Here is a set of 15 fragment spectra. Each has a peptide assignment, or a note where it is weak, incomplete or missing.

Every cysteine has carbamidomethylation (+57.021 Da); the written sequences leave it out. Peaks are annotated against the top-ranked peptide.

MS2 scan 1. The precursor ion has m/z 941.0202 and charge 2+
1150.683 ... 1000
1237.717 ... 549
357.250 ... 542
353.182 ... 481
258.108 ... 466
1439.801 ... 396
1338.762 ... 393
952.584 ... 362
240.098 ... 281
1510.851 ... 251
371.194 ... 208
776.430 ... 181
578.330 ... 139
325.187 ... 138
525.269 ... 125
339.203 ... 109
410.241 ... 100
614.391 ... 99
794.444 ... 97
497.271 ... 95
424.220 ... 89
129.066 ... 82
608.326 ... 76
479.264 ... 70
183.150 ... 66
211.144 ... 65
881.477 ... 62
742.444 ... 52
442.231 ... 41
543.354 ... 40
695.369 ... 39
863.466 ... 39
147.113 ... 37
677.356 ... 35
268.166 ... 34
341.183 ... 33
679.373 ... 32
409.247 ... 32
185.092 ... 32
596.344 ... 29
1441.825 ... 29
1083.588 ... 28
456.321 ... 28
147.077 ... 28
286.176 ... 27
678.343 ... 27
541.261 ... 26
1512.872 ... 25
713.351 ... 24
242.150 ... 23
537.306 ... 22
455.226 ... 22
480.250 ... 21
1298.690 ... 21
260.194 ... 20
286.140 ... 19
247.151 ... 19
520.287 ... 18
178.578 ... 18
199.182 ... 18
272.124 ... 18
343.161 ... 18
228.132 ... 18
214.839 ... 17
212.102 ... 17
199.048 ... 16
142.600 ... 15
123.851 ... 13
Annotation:
m/z 147.11: y1 +K
m/z 260.19: y2 +L
m/z 357.25: y3 +P
m/z 456.32: y4 +V
m/z 543.35: y5 +S
m/z 614.39: y6 +A
m/z 742.44: y7 +Q
m/z 952.58: y9 +PL
m/z 1150.68: y11 +PT
m/z 1237.72: y12 +S
m/z 1338.76: y13 +T
m/z 1439.80: y14 +T
m/z 1510.85: y15 +A
m/z 258.11: b2 +EQ
m/z 371.19: b3 +L
m/z 442.23: b4 +A
m/z 240.10: b2-H2O
m/z 353.18: b3-H2O
m/z 424.22: b4-H2O
m/z 525.27: b5-H2O
m/z 713.35: b7-H2O
m/z 183.15: internal PL-CO
m/z 185.09: internal SP
m/z 211.14: internal PL
m/z 242.15: internal QL
m/z 268.17: internal LAT-H2O
m/z 286.14: internal TSP
m/z 286.18: internal LAT
m/z 339.20: internal PLQ
m/z 409.25: internal PTPL
m/z 410.24: internal PLQA
m/z 497.27: internal PLQAS
m/z 537.31: internal PTPLQ
m/z 596.34: internal PLQASV
Assignment: EQLATTSPTPLQASVPLK 99%
Mods: none
Elemental formula: C83H141N21O28
Precursor mass error: +0.2 ppm
Backbone bonds with an ion: 14 of 17
Order not shown by the fragments: E1-Q2, P8-T9, P10-L11

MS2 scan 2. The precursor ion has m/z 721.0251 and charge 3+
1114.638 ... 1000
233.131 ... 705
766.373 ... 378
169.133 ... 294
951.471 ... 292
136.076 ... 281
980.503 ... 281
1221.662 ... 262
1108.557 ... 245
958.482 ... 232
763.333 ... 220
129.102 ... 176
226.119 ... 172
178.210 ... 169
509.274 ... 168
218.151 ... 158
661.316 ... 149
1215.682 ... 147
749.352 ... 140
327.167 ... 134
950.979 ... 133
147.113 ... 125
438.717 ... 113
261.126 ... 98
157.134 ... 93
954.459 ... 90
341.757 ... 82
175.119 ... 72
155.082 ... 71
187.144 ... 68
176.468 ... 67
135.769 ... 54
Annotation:
m/z 147.11: y1 +K
m/z 218.15: y2 +A
m/z 509.27: y4 +YQ
m/z 766.37: y6 +QE
m/z 980.50: y8 +TI
m/z 1108.56: y9 +Q
m/z 1221.66: y10 +I
m/z 950.98: y16²⁺
m/z 261.13: b2 +M[Oxidation]L
m/z 129.10: y1-H2O
m/z 749.35: y6-NH3
m/z 763.33: b7-CH4SO
m/z 233.13: a2
m/z 136.08: imm Y
Assignment: M[Oxidation]LDENAHLIQTIQEYQAK 90%
Mods: oxidation on M1
Elemental formula: C93H149N25O32S
Precursor mass error: +0.6 ppm
Backbone bonds with an ion: 8 of 17
Order not shown by the fragments: M1-L2, D3-L8, T11-I12, Q13-E14, Y15-Q16

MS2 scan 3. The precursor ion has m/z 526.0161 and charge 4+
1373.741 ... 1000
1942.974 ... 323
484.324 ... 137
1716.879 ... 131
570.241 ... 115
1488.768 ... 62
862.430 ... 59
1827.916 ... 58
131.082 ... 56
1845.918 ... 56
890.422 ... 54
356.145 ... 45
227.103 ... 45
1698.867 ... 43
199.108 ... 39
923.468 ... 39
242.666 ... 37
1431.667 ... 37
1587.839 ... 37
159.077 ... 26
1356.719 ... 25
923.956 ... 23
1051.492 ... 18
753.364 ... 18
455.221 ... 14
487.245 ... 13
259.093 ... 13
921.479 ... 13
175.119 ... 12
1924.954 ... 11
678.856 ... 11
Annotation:
m/z 175.12: y1 +R
m/z 484.32: y4 +PVI
m/z 242.67: y4²⁺
m/z 1373.74: y12
m/z 1488.77: y13 +D
m/z 1587.84: y14 +V
m/z 1716.88: y15 +E
m/z 1845.92: y16 +E
m/z 923.47: y16²⁺
m/z 1942.97: y17 +P
m/z 159.08: b2 +SA
m/z 1356.72: y12-NH3
m/z 678.86: y12-NH3²⁺
m/z 1698.87: y15-H2O
m/z 1827.92: y16-H2O
m/z 1924.95: y17-H2O
m/z 131.08: a2
m/z 199.11: internal PE-CO
m/z 227.10: internal PE
m/z 259.09: internal EE
m/z 356.15: internal PEE
m/z 570.24: internal PEEVD
Assignment: SAPEEVDPGREQQGHPVIR 90%
Mods: none
Elemental formula: C88H141N29O31
Precursor mass error: +0.2 ppm
Backbone bonds with an ion: 8 of 18
Order not shown by the fragments: S1-A2, P8-H15, P16-I18

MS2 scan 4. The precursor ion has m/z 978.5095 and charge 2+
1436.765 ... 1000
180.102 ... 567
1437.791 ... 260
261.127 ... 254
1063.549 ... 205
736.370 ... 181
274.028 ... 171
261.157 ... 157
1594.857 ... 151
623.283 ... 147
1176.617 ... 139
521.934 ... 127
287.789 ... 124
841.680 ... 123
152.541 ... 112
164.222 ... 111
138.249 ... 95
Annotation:
m/z 261.16: y2 +NK
m/z 1436.77: y13
m/z 1594.86: y15 +SA
m/z 261.13: b2 +LM[Oxidation]
m/z 623.28: internal PSSVDH
Assignment: LM[Oxidation]TSAPSSVDHIIDVINK 60%

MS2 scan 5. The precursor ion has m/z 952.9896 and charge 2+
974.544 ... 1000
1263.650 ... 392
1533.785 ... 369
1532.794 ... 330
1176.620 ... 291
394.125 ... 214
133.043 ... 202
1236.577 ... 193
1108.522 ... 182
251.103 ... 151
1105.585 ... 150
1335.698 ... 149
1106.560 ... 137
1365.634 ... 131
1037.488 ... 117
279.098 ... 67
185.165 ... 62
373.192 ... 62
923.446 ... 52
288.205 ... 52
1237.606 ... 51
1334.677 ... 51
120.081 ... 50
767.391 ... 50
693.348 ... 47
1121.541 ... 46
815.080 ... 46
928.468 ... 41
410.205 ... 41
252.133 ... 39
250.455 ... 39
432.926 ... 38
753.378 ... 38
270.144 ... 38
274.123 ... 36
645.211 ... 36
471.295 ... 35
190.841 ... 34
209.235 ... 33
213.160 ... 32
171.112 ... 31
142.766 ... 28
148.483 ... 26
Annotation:
m/z 974.54: y9
m/z 1105.59: y10 +M
m/z 1176.62: y11 +A
m/z 1263.65: y12 +S
m/z 1532.79: y15 +PTA
m/z 213.16: b2 +VI
m/z 373.19: b3 +C
m/z 185.17: a2
m/z 252.13: internal PTA-H2O
m/z 270.14: internal PTA
m/z 274.12: internal IC
m/z 120.08: imm F
m/z 133.04: imm C(cam)
m/z 1533.79: y15 13C
Assignment: VICPTASAMPVTLNAGFR 90%
Mods: only the fixed ones
Elemental formula: C83H137N23O24S2
Precursor mass error: -0.1 ppm
Backbone bonds with an ion: 6 of 17
Order not shown by the fragments: V1-I2, P4-A6, P10-R18

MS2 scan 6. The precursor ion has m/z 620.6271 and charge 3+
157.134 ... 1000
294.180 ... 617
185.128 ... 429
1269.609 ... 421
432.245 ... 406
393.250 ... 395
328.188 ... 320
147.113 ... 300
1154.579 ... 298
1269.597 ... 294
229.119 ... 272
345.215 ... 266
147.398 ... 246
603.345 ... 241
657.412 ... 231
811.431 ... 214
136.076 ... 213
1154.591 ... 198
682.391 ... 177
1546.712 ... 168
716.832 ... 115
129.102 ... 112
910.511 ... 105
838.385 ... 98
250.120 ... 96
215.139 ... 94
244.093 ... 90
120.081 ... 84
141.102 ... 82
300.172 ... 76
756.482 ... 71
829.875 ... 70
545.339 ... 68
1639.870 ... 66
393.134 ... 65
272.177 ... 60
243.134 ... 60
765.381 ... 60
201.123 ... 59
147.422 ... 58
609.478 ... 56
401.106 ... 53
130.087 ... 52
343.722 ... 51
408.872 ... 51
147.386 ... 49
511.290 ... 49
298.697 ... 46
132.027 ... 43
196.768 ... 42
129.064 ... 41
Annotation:
m/z 147.11: y1 +K
m/z 345.22: y3 +PT
m/z 432.25: y4 +S
m/z 545.34: y5 +I
m/z 682.39: y6 +H
m/z 811.43: y7 +E
m/z 910.51: y8 +V
m/z 1154.58: y10 +DE
m/z 1269.60: y11 +D
m/z 716.83: y12²⁺ +Y
m/z 1546.71: y13 +N
m/z 838.39: y14²⁺ +E
m/z 185.13: b2 +AL
m/z 129.10: y1-H2O
m/z 130.09: y1-NH3
m/z 328.19: y3-NH3
m/z 829.88: y14-NH3²⁺
m/z 157.13: a2
m/z 201.12: internal IS
m/z 215.14: internal LE-CO
m/z 229.12: internal EV
m/z 243.13: internal LE
m/z 244.09: internal EN
m/z 136.08: imm Y
Assignment: ALENYDDEVEHISPTK 99%
Mods: none
Elemental formula: C80H122N20O31
Precursor mass error: +0.5 ppm
Backbone bonds with an ion: 12 of 15
Order not shown by the fragments: A1-L2, D7-E8, P14-T15

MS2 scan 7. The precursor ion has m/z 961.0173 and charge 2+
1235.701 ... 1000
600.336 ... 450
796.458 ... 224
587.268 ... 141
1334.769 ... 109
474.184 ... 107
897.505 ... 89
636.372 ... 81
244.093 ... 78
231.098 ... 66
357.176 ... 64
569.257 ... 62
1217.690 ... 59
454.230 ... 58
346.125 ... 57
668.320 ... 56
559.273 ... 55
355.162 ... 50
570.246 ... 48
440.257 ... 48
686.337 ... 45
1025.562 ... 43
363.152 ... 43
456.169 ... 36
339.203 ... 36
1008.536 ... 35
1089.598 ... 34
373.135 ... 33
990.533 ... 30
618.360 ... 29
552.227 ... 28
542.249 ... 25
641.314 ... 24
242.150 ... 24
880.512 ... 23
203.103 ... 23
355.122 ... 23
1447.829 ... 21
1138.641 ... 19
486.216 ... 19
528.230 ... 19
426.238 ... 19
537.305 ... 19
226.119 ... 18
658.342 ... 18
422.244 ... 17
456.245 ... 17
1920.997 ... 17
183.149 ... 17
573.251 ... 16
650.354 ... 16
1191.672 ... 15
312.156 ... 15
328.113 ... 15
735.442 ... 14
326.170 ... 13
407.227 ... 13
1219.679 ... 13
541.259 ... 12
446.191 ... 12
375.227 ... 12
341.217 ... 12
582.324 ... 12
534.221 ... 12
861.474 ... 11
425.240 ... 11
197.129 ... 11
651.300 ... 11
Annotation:
m/z 375.23: y3 +EVK
m/z 600.34: y5 +PQ
m/z 796.46: y7 +PV
m/z 897.51: y8 +T
m/z 1025.56: y9 +Q
m/z 1138.64: y10 +I
m/z 1235.70: y11 +P
m/z 618.36: y11²⁺
m/z 1334.77: y12 +V
m/z 231.10: b2 +TE
m/z 346.13: b3 +D
m/z 474.18: b4 +Q
m/z 587.27: b5 +L
m/z 686.34: b6 +V
m/z 582.32: y5-H2O
m/z 1008.54: y9-NH3
m/z 1217.69: y11-H2O
m/z 328.11: b3-H2O
m/z 456.17: b4-H2O
m/z 569.26: b5-H2O
m/z 570.25: b5-NH3
m/z 668.32: b6-H2O
m/z 203.10: a2
m/z 446.19: a4
m/z 559.27: a5
m/z 658.34: a6
m/z 197.13: internal VP
m/z 226.12: internal PQ
m/z 242.15: internal QL
m/z 244.09: internal DQ
m/z 339.20: internal PIQ
m/z 341.22: internal QLV
m/z 355.12: internal EDQ-H2O
m/z 355.16: internal PQE
m/z 357.18: internal DQL
m/z 373.14: internal EDQ
m/z 426.24: internal QTPV
m/z 454.23: internal VPQE
m/z 456.25: internal DQLV
m/z 486.22: internal EDQL
m/z 537.31: internal PIQTP
m/z 636.37: internal PIQTPV
m/z 650.35: internal PVPQEV
Assignment: TEDQLVPIQTPVPQEVK 99%
Mods: none
Elemental formula: C85H141N21O29
Precursor mass error: -0.2 ppm
Backbone bonds with an ion: 11 of 16
Order not shown by the fragments: T1-E2, P11-V12, P13-Q14, E15-K17

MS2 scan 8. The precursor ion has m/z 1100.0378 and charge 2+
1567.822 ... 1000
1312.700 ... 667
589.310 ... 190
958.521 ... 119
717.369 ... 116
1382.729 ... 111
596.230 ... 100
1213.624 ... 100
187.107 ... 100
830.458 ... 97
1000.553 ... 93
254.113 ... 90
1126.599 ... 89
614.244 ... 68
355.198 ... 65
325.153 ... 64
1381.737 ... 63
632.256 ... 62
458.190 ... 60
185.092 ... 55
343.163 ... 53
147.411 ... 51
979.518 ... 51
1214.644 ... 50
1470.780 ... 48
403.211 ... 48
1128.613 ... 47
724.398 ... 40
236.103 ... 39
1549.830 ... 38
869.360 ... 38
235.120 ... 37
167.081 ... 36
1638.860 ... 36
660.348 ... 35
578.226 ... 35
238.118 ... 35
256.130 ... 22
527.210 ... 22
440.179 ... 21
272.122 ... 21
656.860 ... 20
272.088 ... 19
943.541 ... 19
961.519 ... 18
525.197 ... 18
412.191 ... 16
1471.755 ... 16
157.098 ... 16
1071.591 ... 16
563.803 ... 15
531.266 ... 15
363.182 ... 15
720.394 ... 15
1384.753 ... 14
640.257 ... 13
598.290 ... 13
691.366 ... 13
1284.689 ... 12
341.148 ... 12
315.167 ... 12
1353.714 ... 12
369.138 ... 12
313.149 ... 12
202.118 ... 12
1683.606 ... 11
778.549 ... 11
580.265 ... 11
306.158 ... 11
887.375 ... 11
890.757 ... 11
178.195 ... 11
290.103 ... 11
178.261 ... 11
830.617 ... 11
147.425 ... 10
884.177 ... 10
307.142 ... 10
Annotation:
m/z 187.11: y2 +PA
m/z 355.20: y4 +PA
m/z 589.31: y6 +PH
m/z 660.35: y7 +A
m/z 717.37: y8 +G
m/z 830.46: y9 +L
m/z 943.54: y10 +L
m/z 1000.55: y11 +G
m/z 1071.59: y12 +A
m/z 1128.61: y13 +G
m/z 1312.70: y15 +PS
m/z 656.86: y15²⁺
m/z 1470.78: y17 +SA
m/z 1567.82: y18 +P
m/z 1638.86: y19 +A
m/z 290.10: b3 +DSS
m/z 632.26: b7
m/z 887.38: b10 +PSA
m/z 1549.83: y18-H2O
m/z 272.09: b3-H2O
m/z 369.14: b4-H2O
m/z 614.24: b7-H2O
m/z 869.36: b10-H2O
m/z 157.10: internal SP-CO
m/z 167.08: internal SP-H2O
m/z 185.09: internal SP
m/z 235.12: internal PH
m/z 238.12: internal SAP-H2O
m/z 254.11: internal SSP-H2O
m/z 256.13: internal SAP
m/z 272.12: internal SSP
m/z 306.16: internal APH
m/z 313.15: internal APSG
m/z 343.16: internal PSSA
m/z 403.21: internal APHP
Assignment: DSSPSSAPSAPSGAGLLGAPHPAPA 99%
Mods: none
Elemental formula: C94H147N27O34
Precursor mass error: +0.3 ppm
Backbone bonds with an ion: 15 of 24
Order not shown by the fragments: D1-S3, P4-S6, S9-A10, P11-S12, P20-H21, P22-A23, P24-A25

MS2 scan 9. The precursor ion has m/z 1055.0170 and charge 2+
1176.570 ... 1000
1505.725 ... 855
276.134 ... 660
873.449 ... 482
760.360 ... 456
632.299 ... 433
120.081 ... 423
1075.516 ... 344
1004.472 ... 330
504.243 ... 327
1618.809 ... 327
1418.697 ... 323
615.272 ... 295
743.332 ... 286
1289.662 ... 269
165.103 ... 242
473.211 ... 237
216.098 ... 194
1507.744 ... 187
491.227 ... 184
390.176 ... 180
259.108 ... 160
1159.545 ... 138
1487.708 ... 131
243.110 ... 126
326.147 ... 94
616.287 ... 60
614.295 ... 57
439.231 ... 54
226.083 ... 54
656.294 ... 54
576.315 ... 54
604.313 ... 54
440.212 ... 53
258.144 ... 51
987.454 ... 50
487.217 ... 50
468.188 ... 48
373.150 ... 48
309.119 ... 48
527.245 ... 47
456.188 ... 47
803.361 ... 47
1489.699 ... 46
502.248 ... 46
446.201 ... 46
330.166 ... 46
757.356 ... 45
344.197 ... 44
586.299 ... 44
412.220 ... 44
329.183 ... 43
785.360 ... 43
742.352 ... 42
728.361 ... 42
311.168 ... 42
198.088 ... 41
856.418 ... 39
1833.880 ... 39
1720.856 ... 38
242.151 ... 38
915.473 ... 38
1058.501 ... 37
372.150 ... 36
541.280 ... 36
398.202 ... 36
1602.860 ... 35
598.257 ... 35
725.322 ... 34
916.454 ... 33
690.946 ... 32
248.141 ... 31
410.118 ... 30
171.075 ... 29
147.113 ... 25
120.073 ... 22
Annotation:
m/z 147.11: y1 +K
m/z 504.24: y4 +NNE
m/z 632.30: y5 +Q
m/z 760.36: y6 +Q
m/z 873.45: y7 +L
m/z 1004.47: y8 +M
m/z 1075.52: y9 +A
m/z 1176.57: y10 +T
m/z 1289.66: y11 +I
m/z 1418.70: y12 +E
m/z 1505.73: y13 +S
m/z 1618.81: y14 +L
m/z 276.13: b2 +FQ
m/z 390.18: b3 +N
m/z 491.23: b4 +T
m/z 604.31: b5 +L
m/z 1833.88: b16
m/z 258.14: y2-H2O
m/z 487.22: y4-NH3
m/z 614.30: y5-H2O
m/z 615.27: y5-NH3
m/z 742.35: y6-H2O
m/z 743.33: y6-NH3
m/z 856.42: y7-NH3
m/z 987.45: y8-NH3
m/z 1058.50: y9-NH3
m/z 1159.55: y10-NH3
m/z 1487.71: y13-H2O
m/z 259.11: b2-NH3
m/z 373.15: b3-NH3
m/z 473.21: b4-H2O
m/z 586.30: b5-H2O
m/z 803.36: b7-NH3
m/z 916.45: b8-NH3
m/z 248.14: a2
m/z 576.32: a5
m/z 198.09: internal NT-H2O
m/z 216.10: internal NT
m/z 242.15: internal LQ
m/z 243.11: internal QN
m/z 329.18: internal NTL
m/z 330.17: internal LSE
m/z 120.08: imm F
Assignment: FQNTLSEITAMLQQNNEK 99%
Mods: none
Elemental formula: C89H145N25O32S
Precursor mass error: -0.7 ppm
Backbone bonds with an ion: 15 of 17
Order not shown by the fragments: F1-Q2

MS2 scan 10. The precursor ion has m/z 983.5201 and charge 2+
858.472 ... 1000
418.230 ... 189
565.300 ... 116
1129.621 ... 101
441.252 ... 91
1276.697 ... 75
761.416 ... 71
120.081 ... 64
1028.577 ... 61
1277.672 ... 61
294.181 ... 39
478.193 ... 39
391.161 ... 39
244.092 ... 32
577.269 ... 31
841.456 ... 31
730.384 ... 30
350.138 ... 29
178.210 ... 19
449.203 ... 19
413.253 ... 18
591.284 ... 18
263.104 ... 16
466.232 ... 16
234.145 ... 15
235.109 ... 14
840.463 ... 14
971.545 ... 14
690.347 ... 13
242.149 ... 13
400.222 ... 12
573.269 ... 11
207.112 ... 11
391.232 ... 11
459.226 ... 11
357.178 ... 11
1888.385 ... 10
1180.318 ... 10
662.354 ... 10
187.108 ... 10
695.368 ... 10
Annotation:
m/z 234.15: y2 +SK
m/z 418.23: y4 +PS
m/z 565.30: y5 +F
m/z 761.42: y7 +PV
m/z 858.47: y8 +P
m/z 1028.58: y10 +GI
m/z 1129.62: y11 +T
m/z 1276.70: y12 +F
m/z 187.11: b2 +VS
m/z 449.20: b4 +FD
m/z 577.27: b5 +Q
m/z 690.35: b6 +I
m/z 400.22: y4-H2O
m/z 840.46: y8-H2O
m/z 662.35: a6
m/z 207.11: internal SF-CO
m/z 235.11: internal SF
m/z 242.15: internal QI
m/z 244.09: internal DQ
m/z 263.10: internal FD
m/z 294.18: internal PPV
m/z 357.18: internal DQI
m/z 391.16: internal FDQ
m/z 441.25: internal PPVF
m/z 478.19: internal SFDQ
m/z 120.08: imm F
Assignment: VSFDQIFTGIPPVFPSSK 99%
Mods: none
Elemental formula: C94H140N20O26
Precursor mass error: +0.4 ppm
Backbone bonds with an ion: 11 of 17
Order not shown by the fragments: V1-S2, F3-D4, G9-I10, P12-V13, P15-S16, S17-K18

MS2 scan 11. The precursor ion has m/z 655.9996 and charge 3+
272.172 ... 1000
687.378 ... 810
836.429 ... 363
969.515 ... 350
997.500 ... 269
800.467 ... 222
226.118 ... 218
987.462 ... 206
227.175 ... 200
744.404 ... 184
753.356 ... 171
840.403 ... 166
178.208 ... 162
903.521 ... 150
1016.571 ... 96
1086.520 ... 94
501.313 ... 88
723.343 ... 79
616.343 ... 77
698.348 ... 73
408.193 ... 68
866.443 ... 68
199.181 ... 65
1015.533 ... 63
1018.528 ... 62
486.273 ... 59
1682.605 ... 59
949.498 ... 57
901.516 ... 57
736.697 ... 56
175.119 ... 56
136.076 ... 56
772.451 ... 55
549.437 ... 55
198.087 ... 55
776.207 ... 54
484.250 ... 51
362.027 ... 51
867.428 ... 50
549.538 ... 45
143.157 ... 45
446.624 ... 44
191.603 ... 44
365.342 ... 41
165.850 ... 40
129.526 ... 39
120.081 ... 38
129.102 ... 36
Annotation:
m/z 175.12: y1 +R
m/z 272.17: y2 +P
m/z 484.25: y4 +PD
m/z 744.40: y6 +FL
m/z 969.52: y8 +PQ
m/z 753.36: b7
m/z 866.44: b8 +L
m/z 486.27: internal PQFL
m/z 698.35: internal PQFLPD
m/z 120.08: imm F
Assignment: VPNQQADLMPQFLPDPR 90%
Mods: none
Elemental formula: C87H136N24O26S
Precursor mass error: -0.4 ppm
Backbone bonds with an ion: 7 of 16
Order not shown by the fragments: V1-D7, P10-Q11, F12-L13, P14-D15

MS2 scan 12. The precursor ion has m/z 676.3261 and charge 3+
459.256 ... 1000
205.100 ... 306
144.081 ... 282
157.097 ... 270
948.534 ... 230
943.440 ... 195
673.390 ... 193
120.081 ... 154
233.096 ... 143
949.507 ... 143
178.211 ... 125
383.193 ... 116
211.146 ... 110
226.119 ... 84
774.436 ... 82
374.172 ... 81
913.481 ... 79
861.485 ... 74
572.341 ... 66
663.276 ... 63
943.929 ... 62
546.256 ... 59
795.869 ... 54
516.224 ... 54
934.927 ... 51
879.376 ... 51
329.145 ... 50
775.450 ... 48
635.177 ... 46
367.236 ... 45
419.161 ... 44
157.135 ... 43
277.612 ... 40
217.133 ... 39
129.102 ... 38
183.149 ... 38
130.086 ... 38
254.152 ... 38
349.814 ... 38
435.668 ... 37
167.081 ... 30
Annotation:
m/z 459.26: y4
m/z 572.34: y5 +L
m/z 673.39: y6 +T
m/z 774.44: y7 +T
m/z 233.10: b2 +TM
m/z 419.16: b4 +AD
m/z 663.28: b6 +PF
m/z 129.10: y1-H2O
m/z 130.09: y1-NH3
m/z 205.10: a2
m/z 183.15: internal LP-CO
m/z 211.15: internal LP
m/z 226.12: internal PQ
m/z 374.17: internal PFE
m/z 120.08: imm F
Assignment: TMADPFESSLSSTTLPQSK 90%
Mods: none
Elemental formula: C86H139N21O33S
Precursor mass error: -0.0 ppm
Backbone bonds with an ion: 7 of 18
Order not shown by the fragments: T1-M2, A3-D4, P5-F6, E7-S12, P16-K19

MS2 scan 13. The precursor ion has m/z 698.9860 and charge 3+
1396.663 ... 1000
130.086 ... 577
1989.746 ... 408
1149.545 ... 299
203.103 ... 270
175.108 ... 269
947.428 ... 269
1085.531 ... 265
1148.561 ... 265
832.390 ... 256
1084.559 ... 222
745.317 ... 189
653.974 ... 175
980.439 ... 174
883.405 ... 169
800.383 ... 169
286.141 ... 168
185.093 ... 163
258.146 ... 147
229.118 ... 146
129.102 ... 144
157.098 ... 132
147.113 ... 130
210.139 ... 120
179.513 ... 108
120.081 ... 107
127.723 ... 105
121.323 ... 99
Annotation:
m/z 147.11: y1 +K
m/z 980.44: y8
m/z 1148.56: y10 +PA
m/z 203.10: b2 +TT
m/z 947.43: b8
m/z 129.10: y1-H2O
m/z 130.09: y1-NH3
m/z 258.15: y2-H2O
m/z 185.09: b2-H2O
m/z 286.14: b3-H2O
m/z 175.11: a2
m/z 120.08: imm F
Assignment: TTTEFTEHPANASM[Oxidation]WVEK 60%

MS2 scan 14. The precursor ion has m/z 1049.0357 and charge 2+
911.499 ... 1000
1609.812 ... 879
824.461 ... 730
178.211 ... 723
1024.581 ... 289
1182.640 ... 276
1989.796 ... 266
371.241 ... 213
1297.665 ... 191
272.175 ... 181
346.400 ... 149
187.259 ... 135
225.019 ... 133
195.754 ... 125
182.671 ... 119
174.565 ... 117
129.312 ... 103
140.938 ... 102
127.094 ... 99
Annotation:
m/z 272.18: y2 +PR
m/z 371.24: y3 +V
m/z 824.46: y8
m/z 911.50: y9 +S
m/z 1024.58: y10 +L
m/z 1182.64: y12 +SA
m/z 1297.67: y13 +D
m/z 1609.81: y16 +PSQ
Assignment: ILM[Oxidation]NPSQDSALSGPLADVPR 90%
Mods: oxidation on M3
Elemental formula: C89H149N25O31S
Precursor mass error: -0.2 ppm
Backbone bonds with an ion: 8 of 19
Order not shown by the fragments: I1-N4, P5-Q7, S9-A10, G13-D17, P19-R20

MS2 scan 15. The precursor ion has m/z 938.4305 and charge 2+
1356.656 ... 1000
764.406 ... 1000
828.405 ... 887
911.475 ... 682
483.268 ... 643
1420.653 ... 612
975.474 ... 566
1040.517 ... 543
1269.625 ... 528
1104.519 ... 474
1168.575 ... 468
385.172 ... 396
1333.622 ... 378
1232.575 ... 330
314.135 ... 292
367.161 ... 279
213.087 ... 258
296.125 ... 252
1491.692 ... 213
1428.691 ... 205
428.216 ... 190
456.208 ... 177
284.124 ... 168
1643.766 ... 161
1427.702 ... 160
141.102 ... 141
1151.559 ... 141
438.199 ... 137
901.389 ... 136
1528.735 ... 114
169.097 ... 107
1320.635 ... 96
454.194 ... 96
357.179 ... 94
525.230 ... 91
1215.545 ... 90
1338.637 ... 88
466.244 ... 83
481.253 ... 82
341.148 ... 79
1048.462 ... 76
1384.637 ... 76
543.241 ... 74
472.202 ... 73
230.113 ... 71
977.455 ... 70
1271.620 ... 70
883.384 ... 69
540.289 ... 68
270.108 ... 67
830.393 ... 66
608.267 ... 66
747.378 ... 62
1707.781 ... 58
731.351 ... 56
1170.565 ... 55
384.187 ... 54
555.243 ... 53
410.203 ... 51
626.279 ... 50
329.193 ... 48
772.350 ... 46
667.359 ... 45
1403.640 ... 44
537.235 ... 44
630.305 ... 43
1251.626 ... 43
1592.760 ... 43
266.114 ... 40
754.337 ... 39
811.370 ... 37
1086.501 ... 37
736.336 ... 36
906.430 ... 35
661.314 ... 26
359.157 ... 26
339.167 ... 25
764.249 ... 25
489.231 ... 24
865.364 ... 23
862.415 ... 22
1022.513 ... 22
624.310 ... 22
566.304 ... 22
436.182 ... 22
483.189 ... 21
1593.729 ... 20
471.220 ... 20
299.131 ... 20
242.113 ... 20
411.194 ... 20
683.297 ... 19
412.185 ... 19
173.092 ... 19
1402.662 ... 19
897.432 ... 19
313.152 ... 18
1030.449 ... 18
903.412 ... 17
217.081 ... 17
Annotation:
m/z 329.19: y3 +GPR
m/z 483.27: y5 +PG
m/z 630.31: y6 +M[Oxidation]
m/z 731.35: y7 +T
m/z 828.41: y8 +P
m/z 975.47: y9 +F
m/z 1104.52: y10 +E
m/z 1232.58: y11 +Q
m/z 1333.62: y12 +T
m/z 1420.65: y13 +S
m/z 1491.69: y14 +A
m/z 1707.78: y16 +DT
m/z 169.10: b2 +AP
m/z 284.12: b3 +D
m/z 385.17: b4 +T
m/z 456.21: b5 +A
m/z 543.24: b6 +S
m/z 772.35: b8 +TQ
m/z 901.39: b9 +E
m/z 1048.46: b10 +F
m/z 466.24: y5-NH3
m/z 566.30: y6-CH4SO
m/z 764.41: y8-CH4SO
m/z 811.37: y8-NH3
m/z 911.48: y9-CH4SO
m/z 1040.52: y10-CH4SO
m/z 1086.50: y10-H2O
m/z 1168.58: y11-CH4SO
m/z 1215.55: y11-NH3
m/z 1269.63: y12-CH4SO
m/z 1356.66: y13-CH4SO
m/z 1402.66: y13-H2O
m/z 1403.64: y13-NH3
m/z 1427.70: y14-CH4SO
m/z 1528.74: y15-CH4SO
m/z 1643.77: y16-CH4SO
m/z 266.11: b3-H2O
m/z 367.16: b4-H2O
m/z 438.20: b5-H2O
m/z 525.23: b6-H2O
m/z 626.28: b7-H2O
m/z 754.34: b8-H2O
m/z 883.38: b9-H2O
m/z 1030.45: b10-H2O
m/z 141.10: a2
m/z 357.18: a4
m/z 428.22: a5
m/z 906.43: prec-CH4SO²⁺
m/z 173.09: internal TA
m/z 213.09: internal PD
m/z 217.08: internal DT
m/z 230.11: internal TQ
m/z 296.13: internal PDT-H2O
m/z 314.14: internal PDT
m/z 341.15: internal TQE-H2O
m/z 359.16: internal TQE
m/z 472.20: internal PDTAS
Assignment: APDTASTQEFPTM[Oxidation]PGGPR 99%
Mods: oxidation on M13
Elemental formula: C79H122N22O29S
Precursor mass error: -0.2 ppm
Backbone bonds with an ion: 13 of 17
Order not shown by the fragments: A1-P2, P14-G15, G16-R18

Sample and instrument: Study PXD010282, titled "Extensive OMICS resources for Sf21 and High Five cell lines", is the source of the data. Species in the dataset: Spodoptera frugiperda and Trichoplusia ni. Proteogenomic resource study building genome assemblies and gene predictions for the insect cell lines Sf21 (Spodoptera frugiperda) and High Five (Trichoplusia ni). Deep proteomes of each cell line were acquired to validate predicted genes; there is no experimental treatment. Proteins were proteolysed with trypsin. Fragment peaks have been charge-reduced to 1+ wherever their charge could be determined.